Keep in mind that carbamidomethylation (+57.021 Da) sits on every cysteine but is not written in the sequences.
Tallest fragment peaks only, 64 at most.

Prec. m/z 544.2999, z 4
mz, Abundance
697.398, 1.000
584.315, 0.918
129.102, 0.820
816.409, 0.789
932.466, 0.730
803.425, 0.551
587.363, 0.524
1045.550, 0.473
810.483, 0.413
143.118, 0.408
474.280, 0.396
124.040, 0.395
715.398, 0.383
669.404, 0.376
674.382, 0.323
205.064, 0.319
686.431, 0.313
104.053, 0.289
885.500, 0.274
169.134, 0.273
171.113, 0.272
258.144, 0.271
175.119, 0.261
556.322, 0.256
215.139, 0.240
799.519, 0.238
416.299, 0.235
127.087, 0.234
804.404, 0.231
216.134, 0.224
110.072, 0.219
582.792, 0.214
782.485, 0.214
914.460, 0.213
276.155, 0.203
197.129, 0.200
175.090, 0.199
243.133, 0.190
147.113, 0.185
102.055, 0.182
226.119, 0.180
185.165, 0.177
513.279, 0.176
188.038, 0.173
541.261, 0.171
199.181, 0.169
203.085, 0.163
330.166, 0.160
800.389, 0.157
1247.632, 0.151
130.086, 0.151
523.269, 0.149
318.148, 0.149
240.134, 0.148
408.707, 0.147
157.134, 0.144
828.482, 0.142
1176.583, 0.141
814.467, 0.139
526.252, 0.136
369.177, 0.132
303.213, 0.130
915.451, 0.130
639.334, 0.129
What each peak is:
129.102 y1-H2O
932.466 y7
803.425 y6
1045.550 y8
143.118 a2
715.398 b7
674.382 y5
104.053 imm(M)
171.113 b2
258.144 int GIS
416.299 y3
914.460 y7-H2O
147.113 y1
102.055 imm(E)
330.166 int SEL
1247.632 y10
130.086 y1-NH3
240.134 int GIS-H2O
828.482 b8
1176.583 y9
303.213 y2
Shortlist: {"IGISKSELVAMLEEEELRK": "confident"}
Modifications: none | Theoretical neutral mass: 2173.1664 Da | Explained intensity: 35% | Bonds covered: 12 of 18 | Protein match: ADP-ribosylation factor-like protein 1 (ARL1, P40616) | Protein positions: 100-118 | Organism: Homo sapiens | Observed mass: 2173.170 Da | Stretches of unproven order: I1-G2, I3-E7

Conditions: Source organism: Homo sapiens. Conditions of this sample: material: primary fibroblasts; treatment: untreated control; extract: cytoplasmic fraction; method: LC-MS/MS data-dependent, Q Exactive, label-free. Proteolysis was carried out with trypsin. Fragmentation mode: HCD.